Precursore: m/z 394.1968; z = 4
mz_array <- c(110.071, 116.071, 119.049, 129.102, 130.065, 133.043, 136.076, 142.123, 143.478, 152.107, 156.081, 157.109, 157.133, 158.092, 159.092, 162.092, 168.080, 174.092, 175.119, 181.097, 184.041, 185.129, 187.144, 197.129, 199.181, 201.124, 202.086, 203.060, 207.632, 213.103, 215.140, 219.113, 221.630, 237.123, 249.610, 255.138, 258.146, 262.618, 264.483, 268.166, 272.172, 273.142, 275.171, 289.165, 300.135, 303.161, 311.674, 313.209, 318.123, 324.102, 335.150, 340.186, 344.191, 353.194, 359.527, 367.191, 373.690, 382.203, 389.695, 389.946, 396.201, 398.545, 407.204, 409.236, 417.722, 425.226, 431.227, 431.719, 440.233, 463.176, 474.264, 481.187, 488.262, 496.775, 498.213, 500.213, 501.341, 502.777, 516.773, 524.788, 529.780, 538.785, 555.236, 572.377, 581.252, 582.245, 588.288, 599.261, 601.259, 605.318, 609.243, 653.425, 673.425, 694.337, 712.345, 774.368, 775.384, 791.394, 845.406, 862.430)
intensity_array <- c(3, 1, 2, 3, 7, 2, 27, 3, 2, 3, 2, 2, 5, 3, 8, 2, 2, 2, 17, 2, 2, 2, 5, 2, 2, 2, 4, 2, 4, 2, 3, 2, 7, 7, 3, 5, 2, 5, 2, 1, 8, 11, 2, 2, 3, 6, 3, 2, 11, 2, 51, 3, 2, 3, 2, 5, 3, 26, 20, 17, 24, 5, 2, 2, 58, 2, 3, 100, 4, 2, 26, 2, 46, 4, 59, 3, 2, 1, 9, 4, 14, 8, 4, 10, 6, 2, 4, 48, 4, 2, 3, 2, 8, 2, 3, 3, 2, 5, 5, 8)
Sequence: RREYWALTYC(+57.02)R
Estimated confidence: 0.99
Runners-up: -
Chemical formula: C70H104N22O18S
Error: -2.5 ppm
Protein: Condensin complex subunit 1 (dpy-28, Q9U2M1)
Species: Caenorhabditis elegans
Fragment matches: 175.12 [y1+], 335.15 [y2+], 168.08 [y2++], 498.21 [y3+], 249.61 [y3++], 599.26 [y4+], 300.14 [y4++], 712.35 [y5+], 313.21 [b2+], 157.11 [b2++], 221.63 [b3++], 605.32 [b4+], 303.16 [b4++], 791.39 [b5+], 396.20 [b5++], 862.43 [b6+], 431.72 [b6++], 488.26 [b7++], 538.79 [b8++], 359.53 [b8+++], 158.09 [y1-NH3+], 318.12 [y2-NH3+], 481.19 [y3-NH3+], 581.25 [y4-H2O+], 694.34 [y5-H2O+], 425.23 [b3-NH3+], 588.29 [b4-NH3+], 774.37 [b5-NH3+], 845.41 [b6-NH3+], 529.78 [b8-H2O++], 389.70 [precursor-H2O++++], 389.95 [precursor-NH3++++], 157.13 [internal-AL-CO], 185.13 [internal-AL], 187.14 [internal-LT-CO], 197.13 [internal-LT-H2O], 215.14 [internal-LT], 324.10 [internal-YC(+57.02)], 133.04 [imm(C(cam))], 136.08 [imm(Y)], 159.09 [imm(W)]

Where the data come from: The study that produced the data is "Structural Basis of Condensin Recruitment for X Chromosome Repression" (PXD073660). This sample is of Caenorhabditis elegans origin. Recorded for this sample: treatment: BS3 cross-linking; dose: 0.5 mM BS3; extract: in-gel trypsin digest of cross-linked bands. The enzyme used for digestion was trypsin. Instrument used: Orbitrap Ascend.